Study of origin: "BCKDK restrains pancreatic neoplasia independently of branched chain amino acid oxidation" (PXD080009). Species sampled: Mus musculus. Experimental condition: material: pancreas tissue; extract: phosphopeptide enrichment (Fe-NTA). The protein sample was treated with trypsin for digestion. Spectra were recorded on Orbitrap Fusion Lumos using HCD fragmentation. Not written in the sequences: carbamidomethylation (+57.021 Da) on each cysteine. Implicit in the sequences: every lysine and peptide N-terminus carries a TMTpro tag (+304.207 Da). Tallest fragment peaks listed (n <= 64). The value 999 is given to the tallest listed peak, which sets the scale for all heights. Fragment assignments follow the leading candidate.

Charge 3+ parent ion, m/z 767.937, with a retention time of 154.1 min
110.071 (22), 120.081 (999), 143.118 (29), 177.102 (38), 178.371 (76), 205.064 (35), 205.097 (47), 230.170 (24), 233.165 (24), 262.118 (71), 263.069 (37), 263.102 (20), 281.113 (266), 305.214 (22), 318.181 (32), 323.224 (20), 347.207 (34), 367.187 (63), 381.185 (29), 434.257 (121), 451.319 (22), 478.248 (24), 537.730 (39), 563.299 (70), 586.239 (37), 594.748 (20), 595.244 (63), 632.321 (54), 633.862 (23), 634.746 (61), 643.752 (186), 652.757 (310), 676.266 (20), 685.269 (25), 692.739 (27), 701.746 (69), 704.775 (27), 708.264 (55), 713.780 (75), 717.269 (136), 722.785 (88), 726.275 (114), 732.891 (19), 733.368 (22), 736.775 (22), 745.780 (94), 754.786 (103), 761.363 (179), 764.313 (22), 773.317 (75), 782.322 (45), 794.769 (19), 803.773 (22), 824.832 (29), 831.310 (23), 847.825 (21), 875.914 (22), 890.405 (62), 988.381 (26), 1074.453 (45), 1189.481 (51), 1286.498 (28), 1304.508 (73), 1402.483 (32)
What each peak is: 120.081 -> Imm-F, 281.113 -> y2+, 761.363 -> b4-H3PO4+, 434.257 -> b1+, 262.118 -> internal-GFG, 563.299 -> b2+, 890.405 -> b5-H3PO4+, 632.321 -> b3-H3PO4+, 318.181 -> internal-FGL, 1402.483 -> b9-H3PO4+, 988.381 -> b5+, 305.214 -> cleaved tag, 263.102 -> y2-H2O+
Interpretation: EES(+79.97)EES(+79.97)DDDM(+15.99)GFGLFD [90%]
Modified residues: phosphorylation on S3, phosphorylation on S6 and oxidation on M10; Elemental formula: C83[13C]7H131N17[15N]2O45P2S; Calculated monoisotopic mass: 2300.7918 Da; Intensity explained: 43%; Cleavages seen: 4 of 15; Observed mass: 2300.789 Da